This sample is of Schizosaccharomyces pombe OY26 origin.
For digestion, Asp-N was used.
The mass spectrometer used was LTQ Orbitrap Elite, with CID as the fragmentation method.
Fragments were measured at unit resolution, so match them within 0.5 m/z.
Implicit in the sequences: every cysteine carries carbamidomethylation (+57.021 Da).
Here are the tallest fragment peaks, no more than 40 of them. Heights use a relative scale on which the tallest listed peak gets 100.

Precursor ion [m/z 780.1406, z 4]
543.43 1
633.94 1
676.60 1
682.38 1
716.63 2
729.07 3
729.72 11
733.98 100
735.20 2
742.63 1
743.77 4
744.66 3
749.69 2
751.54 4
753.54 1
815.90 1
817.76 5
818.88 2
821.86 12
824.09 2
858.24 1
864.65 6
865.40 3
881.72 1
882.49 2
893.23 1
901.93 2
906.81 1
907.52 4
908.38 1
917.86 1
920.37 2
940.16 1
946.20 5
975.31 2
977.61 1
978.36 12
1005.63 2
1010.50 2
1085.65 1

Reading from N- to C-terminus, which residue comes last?
Tyrosine, Y.

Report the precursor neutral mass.
With 1.00728 as the proton mass, (m/z − 1.00728) × 4 = 3116.533 Da.

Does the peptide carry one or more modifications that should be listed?
No.

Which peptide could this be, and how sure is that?
#1 DAPDQESVEKAGQEFGYPFVLKSKTLAY | 99%

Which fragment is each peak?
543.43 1 n/a
633.94 1 n/a
676.60 1 n/a
682.38 1 n/a
716.63 2 y19+++
729.07 3 n/a
729.72 11 n/a
733.98 100 b14-H2O++
735.20 2 n/a
742.63 1 n/a
743.77 4 n/a
744.66 3 n/a
749.69 2 n/a
751.54 4 n/a
753.54 1 n/a
815.90 1 n/a
817.76 5 y14++
818.88 2 n/a
821.86 12 y22+++
824.09 2 n/a
858.24 1 n/a
864.65 6 y23+++
865.40 3 n/a
881.72 1 n/a
882.49 2 n/a
893.23 1 n/a
901.93 2 n/a
906.81 1 n/a
907.52 4 n/a
908.38 1 n/a
917.86 1 n/a
920.37 2 n/a
940.16 1 n/a
946.20 5 y16++
975.31 2 n/a
977.61 1 n/a
978.36 12 n/a
1005.63 2 n/a
1010.50 2 n/a
1085.65 1 n/a

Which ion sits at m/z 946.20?
Assignment for m/z 946.20: y16++, i.e. the last 16 residues (QEFGYPFVLKSKTLAY), charge 2+.

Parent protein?
Phosphoribosylaminoimidazole carboxylase (ade6, P15567), residues 123 to 150.

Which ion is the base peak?
Ion: b14-H2O++. m/z: 733.98. Corresponds to the first 14 residues (DAPDQESVEKAGQE), charge 2+ after loss of water.

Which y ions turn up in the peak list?
y14, y16, y19, y22 and y23.